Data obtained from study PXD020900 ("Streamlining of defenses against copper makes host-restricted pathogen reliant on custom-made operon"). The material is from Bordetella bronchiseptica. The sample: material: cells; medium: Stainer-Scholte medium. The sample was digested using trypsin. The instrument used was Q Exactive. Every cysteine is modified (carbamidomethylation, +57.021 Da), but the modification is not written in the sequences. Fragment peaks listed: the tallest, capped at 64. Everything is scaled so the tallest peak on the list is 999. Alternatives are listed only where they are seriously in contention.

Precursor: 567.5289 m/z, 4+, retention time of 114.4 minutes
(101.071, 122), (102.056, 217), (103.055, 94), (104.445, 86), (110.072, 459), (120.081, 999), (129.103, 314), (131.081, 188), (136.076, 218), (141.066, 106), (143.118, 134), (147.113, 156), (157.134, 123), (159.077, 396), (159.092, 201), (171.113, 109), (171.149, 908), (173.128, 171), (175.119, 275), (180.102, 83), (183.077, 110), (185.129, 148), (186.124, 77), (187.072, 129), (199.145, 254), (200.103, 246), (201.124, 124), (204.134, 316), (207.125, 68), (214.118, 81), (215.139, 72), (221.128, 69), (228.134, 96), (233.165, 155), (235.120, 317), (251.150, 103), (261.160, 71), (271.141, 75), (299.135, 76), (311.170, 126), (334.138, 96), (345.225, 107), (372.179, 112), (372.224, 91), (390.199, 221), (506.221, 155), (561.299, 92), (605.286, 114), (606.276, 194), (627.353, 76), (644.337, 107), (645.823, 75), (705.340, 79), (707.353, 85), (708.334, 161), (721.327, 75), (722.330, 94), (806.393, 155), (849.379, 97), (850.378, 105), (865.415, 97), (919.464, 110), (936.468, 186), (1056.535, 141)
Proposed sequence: VVTGTGEFADPHHLTVTDGEGK
Confidence in the match: high
Monoisotopic mass: 2266.0866 Da
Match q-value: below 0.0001
Observed mass: 2266.086 Da
Peak labels:
(101.071, 122) ?, (102.056, 217) imm. E, (103.055, 94) ?, (104.445, 86) ?, (110.072, 459) imm. H, (120.081, 999) imm. F, (129.103, 314) y1-H2O, (131.081, 188) ?, (136.076, 218) ?, (141.066, 106) ?, (143.118, 134) ?, (147.113, 156) y1, (157.134, 123) ?, (159.077, 396) ?, (159.092, 201) ?, (171.113, 109) ?, (171.149, 908) a2, (173.128, 171) ?, (175.119, 275) ?, (180.102, 83) ?, (183.077, 110) ?, (185.129, 148) ?, (186.124, 77) y2-H2O, (187.072, 129) ?, (199.145, 254) b2, (200.103, 246) ?, (201.124, 124) ?, (204.134, 316) y2, (207.125, 68) ?, (214.118, 81) ?, (215.139, 72) ?, (221.128, 69) ?, (228.134, 96) ?, (233.165, 155) ?, (235.120, 317) ?, (251.150, 103) ?, (261.160, 71) ?, (271.141, 75) ?, (299.135, 76) ?, (311.170, 126) ?, (334.138, 96) int GEF, (345.225, 107) ?, (372.179, 112) int PHH, (372.224, 91) ?, (390.199, 221) y4, (506.221, 155) ?, (561.299, 92) ?, (605.286, 114) ?, (606.276, 194) y6, (627.353, 76) ?, (644.337, 107) b7, (645.823, 75) y12^2, (705.340, 79) y7, (707.353, 85) ?, (708.334, 161) ?, (721.327, 75) ?, (722.330, 94) ?, (806.393, 155) y8, (849.379, 97) ?, (850.378, 105) ?, (865.415, 97) ?, (919.464, 110) y9, (936.468, 186) ?, (1056.535, 141) y10